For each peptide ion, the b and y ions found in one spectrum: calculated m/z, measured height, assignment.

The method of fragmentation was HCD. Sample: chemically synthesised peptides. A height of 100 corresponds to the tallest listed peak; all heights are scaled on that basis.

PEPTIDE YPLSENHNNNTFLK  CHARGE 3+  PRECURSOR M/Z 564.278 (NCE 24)
147.113 10 y1+
260.197 3 y2+
261.123 19 b2+
374.207 4 b3+
421.196 4 b7++
425.725 1 y7++
478.217 3 b8++
494.254 3 y8++
508.313 1 y4+
535.239 1 b9++
551.275 8 y9++
590.282 2 b5+
592.260 2 b10++
615.797 5 y10++
622.356 3 y5+
642.784 5 b11++
659.313 54 y11++
704.325 2 b6+
715.855 100 y12++
736.399 6 y6+
764.381 92 y13++
772.860 3 b13++
850.442 8 y7+

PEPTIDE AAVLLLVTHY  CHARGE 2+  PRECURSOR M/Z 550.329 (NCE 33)
143.081 32 b2+
182.081 7 y1+
242.150 100 b3+
319.140 88 y2+
355.234 37 b4+
373.216 1 y6++
420.188 70 y3+
429.758 1 y7++
468.318 18 b5+
519.256 44 y4+
581.402 5 b6+
632.340 79 y5+
680.471 1 b7+
745.424 95 y6+
781.518 1 b8+
858.508 64 y7+
918.577 2 b9+
957.577 16 y8+
1028.614 1 y9+

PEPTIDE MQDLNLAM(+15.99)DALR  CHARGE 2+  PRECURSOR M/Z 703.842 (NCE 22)
175.119 15 y1+
260.106 72 b2+
288.203 8 y2+
359.240 8 y3+
375.133 48 b3+
474.267 13 y4+
488.217 26 b4+
574.292 3 y10++
602.260 20 b5+
621.302 29 y5+
638.322 27 y11++
692.340 100 y6+
715.344 28 b6+
786.381 6 b7+
805.424 43 y7+
919.467 76 y8+
933.417 2 b8+
1032.551 27 y9+
1048.444 4 b9+
1119.481 3 b10+
1147.578 99 y10+
1232.565 7 b11+
1275.636 4 y11+

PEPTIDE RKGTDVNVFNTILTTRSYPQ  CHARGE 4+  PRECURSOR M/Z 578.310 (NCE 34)
147.076 15 y1+
244.129 64 y2+
279.653 4 b5++
285.203 1 b2+
329.188 7 b6++
386.209 26 b7++
407.193 3 y3+
411.551 19 b11+++
435.743 68 b8++
449.246 2 b12+++
483.256 2 y8++
509.277 29 b9++
558.299 26 b5+
566.299 45 b10++
616.823 55 b11++
657.368 12 b6+
673.365 10 b12++
729.907 3 b13++
751.373 21 y6+
771.411 28 b7+
852.421 73 y7+
870.479 30 b8+
952.521 8 b17++
965.505 100 y8+
1017.548 17 b9+
1078.589 7 y9+
1131.591 4 b10+
1179.637 3 y10+